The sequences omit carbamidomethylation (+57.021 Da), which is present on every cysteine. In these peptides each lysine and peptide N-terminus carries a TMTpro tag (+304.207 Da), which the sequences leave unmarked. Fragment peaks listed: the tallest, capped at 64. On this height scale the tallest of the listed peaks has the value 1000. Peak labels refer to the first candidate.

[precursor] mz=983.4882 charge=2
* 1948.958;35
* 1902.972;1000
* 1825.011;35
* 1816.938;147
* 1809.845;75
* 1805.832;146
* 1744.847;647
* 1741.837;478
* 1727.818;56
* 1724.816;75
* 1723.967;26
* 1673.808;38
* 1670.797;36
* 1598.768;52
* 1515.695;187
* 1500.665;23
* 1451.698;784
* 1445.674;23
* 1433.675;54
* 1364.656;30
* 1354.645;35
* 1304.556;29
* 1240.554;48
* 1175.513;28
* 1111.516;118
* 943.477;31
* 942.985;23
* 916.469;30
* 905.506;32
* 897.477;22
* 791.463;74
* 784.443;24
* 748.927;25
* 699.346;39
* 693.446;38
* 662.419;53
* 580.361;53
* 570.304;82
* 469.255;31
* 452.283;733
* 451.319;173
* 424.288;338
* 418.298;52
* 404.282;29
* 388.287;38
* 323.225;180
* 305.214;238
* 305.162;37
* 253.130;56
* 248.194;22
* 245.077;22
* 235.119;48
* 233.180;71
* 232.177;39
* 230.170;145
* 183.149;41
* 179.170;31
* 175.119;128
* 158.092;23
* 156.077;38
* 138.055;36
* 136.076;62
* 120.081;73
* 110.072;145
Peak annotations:
175.12 → y1 +R
469.26 → y3 +FF
570.30 → y4 +T
699.35 → y5 +E
1175.51 → y9
1304.56 → y10 +E
452.28 → b1 +F
662.42 → b3 +PL
791.46 → b4 +E
905.51 → b5 +N
158.09 → y1-NH3
305.16 → y2-NH3
1111.52 → y9-CH4SO
1240.55 → y10-CH4SO
424.29 → a1
120.08 → immonium F
305.21 → cleaved tag
Assignment: FPLENTNM(ox)ETFFR (prob. 0.99)
Modifications: oxidation on M8; Elemental formula: C83[13C]7H133N19[15N]2O26S; Error: -0.4 ppm; Share of listed intensity explained: 28%; Bonds covered: 8 of 12; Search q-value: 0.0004; Protein match: Antithrombin-III (SERPINC1, A0A9F2KUX5); Species: Python bivittatus; Measured neutral mass: 1964.962 Da

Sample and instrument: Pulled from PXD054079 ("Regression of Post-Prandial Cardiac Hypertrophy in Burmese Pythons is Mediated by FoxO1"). The origin of the sample is Python bivittatus. Sample details: material: heart ventricle tissue; mixed: pooled feeding timepoints (TMT multiplex). The sample was digested using trypsin. Measurements were performed with Q Exactive HF-X as the instrument. The software merged each recognised isotope cluster into one peak at charge 1.